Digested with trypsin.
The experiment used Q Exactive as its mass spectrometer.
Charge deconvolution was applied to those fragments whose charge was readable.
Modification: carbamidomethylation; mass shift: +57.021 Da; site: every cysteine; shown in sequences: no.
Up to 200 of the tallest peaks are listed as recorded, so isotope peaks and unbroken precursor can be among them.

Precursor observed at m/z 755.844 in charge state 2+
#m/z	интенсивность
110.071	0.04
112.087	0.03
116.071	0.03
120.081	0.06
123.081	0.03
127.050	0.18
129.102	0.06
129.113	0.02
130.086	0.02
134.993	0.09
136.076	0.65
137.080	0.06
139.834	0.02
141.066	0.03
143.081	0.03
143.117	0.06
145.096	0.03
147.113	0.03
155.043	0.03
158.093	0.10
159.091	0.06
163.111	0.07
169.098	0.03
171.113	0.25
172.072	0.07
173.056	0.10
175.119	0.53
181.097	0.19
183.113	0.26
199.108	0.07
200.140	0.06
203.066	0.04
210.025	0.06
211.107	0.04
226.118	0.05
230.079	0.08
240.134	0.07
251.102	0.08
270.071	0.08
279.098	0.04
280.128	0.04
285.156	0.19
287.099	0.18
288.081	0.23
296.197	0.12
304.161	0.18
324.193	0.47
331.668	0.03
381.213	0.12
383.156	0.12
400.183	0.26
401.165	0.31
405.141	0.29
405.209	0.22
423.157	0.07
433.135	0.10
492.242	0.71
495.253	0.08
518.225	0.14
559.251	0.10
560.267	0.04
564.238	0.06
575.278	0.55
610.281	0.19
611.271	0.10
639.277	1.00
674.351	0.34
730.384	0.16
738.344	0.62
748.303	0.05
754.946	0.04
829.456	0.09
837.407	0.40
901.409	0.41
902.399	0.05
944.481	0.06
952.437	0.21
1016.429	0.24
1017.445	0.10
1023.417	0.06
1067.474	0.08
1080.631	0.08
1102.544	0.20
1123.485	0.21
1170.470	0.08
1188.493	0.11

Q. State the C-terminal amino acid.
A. R, that is, arginine.

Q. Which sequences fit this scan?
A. [Gln->pyro-Glu]-QVLGNDYVM[Oxidation]STER [0.99]

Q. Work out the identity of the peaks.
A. 112.09 (imm(R-NH3)), 129.11 (imm(R)), 136.08 (imm(Y)), 137.08 (imm(Y) M+1), 143.12 (int. LG-CO), 158.09 (y1-NH3), 171.11 (int. LG), 172.07 (int. GN), 175.12 (y1), 183.11 (a2), 211.11 (b2), 230.08 (int. ND), 251.10 (int. DY-CO), 279.10 (int. DY), 285.16 (int. LGN), 287.10 (int. GND), 296.20 (a3), 304.16 (y2), 324.19 (b3), 381.21 (b4), 400.18 (int. LGND), 405.21 (y3), 492.24 (y4), 495.25 (b5), 575.28 (y5-CH4SO), 610.28 (b6), 639.28 (y5), 738.34 (y6), 837.41 (y7-CH4SO), 901.41 (y7), 952.44 (y8-CH4SO), 1016.43 (y8), 1170.47 (y10-NH3)

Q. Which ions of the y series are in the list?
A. y1, y2, y3, y4, y5, y6, y7 and y8.

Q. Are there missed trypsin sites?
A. Zero.